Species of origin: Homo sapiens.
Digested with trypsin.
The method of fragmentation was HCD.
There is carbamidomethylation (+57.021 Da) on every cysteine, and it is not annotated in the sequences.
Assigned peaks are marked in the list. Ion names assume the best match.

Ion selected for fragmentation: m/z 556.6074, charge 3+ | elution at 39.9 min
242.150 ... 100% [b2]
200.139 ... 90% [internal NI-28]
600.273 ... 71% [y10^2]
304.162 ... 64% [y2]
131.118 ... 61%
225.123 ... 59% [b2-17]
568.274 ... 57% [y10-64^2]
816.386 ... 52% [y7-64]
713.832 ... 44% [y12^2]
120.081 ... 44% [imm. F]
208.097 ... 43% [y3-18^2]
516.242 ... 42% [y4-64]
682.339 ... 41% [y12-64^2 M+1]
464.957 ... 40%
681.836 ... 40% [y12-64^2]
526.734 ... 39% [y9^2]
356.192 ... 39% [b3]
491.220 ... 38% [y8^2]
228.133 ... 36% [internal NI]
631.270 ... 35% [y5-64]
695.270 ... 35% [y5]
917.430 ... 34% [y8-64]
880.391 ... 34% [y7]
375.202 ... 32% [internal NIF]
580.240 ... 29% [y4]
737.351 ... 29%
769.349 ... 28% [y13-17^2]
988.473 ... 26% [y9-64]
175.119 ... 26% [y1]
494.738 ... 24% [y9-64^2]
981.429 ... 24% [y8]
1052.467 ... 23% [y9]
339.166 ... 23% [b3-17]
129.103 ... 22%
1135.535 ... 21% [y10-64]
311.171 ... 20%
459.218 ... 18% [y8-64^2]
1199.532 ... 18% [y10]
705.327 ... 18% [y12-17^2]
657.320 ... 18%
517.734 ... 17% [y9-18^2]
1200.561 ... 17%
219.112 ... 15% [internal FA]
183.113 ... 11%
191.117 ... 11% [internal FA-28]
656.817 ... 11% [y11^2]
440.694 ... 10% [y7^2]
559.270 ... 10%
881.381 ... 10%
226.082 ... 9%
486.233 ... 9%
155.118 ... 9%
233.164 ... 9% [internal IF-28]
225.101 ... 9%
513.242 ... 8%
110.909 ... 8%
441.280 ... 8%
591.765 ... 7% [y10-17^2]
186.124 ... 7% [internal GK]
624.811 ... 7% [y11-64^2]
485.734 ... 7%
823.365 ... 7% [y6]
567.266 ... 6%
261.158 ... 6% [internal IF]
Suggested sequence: LQNIFATGKDM(ox)EER
Reliability: 99%
Chemical formula: C70H114N20O25S | Calculated mass: 1666.7985 Da | Share of listed intensity explained: 82% | Species: Homo sapiens | Observed mass: 1666.800 Da